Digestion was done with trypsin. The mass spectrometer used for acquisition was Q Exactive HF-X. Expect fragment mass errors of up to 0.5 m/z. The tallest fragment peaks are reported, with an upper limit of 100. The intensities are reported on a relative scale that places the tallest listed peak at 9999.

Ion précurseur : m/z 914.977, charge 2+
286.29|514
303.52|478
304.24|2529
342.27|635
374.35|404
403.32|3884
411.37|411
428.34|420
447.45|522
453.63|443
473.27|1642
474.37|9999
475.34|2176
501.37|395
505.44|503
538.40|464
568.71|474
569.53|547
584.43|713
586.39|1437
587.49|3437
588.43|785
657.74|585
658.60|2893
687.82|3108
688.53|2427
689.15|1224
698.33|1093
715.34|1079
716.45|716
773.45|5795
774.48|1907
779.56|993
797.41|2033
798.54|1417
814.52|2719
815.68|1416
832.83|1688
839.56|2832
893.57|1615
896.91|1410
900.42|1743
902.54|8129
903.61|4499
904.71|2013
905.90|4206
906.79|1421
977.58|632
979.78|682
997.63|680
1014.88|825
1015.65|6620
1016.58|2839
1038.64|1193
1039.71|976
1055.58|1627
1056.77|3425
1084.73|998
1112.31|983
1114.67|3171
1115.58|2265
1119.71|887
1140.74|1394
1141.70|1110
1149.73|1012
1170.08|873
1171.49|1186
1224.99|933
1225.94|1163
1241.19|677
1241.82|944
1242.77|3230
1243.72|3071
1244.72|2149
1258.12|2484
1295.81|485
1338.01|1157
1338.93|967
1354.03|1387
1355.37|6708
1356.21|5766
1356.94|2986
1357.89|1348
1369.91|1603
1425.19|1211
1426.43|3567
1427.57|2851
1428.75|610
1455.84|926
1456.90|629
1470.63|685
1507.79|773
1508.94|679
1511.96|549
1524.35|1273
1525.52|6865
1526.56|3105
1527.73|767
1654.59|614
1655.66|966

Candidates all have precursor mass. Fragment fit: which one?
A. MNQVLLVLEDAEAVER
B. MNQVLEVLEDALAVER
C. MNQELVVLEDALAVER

Answer: B (MNQVLEVLEDALAVER). The matched b and y ions number 14 for A, 23 for B and 20 for C.

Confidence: 0.99
Fragment ions: y(2)-H2O at 286.29; y(2) at 304.24; b(3) at 374.35; y(3) at 403.32; b(4) at 473.27; y(4) at 474.37; y(4) isotope at 475.34; b(5) at 586.39; y(5) at 587.49; y(5) isotope at 588.43; y(6) at 658.60; b(6)-NH3 at 698.33; b(6) at 715.34; y(7) at 773.45; y(7) isotope at 774.48; b(7)-NH3 at 797.41; b(7) at 814.52; b(7) isotope at 815.68; y(8) at 902.54; y(8) isotope at 903.61; p-H2O 2+ at 905.90; y(9)-H2O at 997.63; y(9) at 1015.65; y(9) isotope at 1016.58; b(9)-H2O at 1038.64; b(9)-H2O isotope at 1039.71; b(9) at 1056.77; y(10) at 1114.67; y(10) isotope at 1115.58; b(11) at 1242.77; y(11) at 1243.72; y(11) isotope at 1244.72; y(12) at 1356.94; y(12) isotope at 1357.89; y(13) at 1455.84; y(13) isotope at 1456.90; b(14)-H2O at 1507.79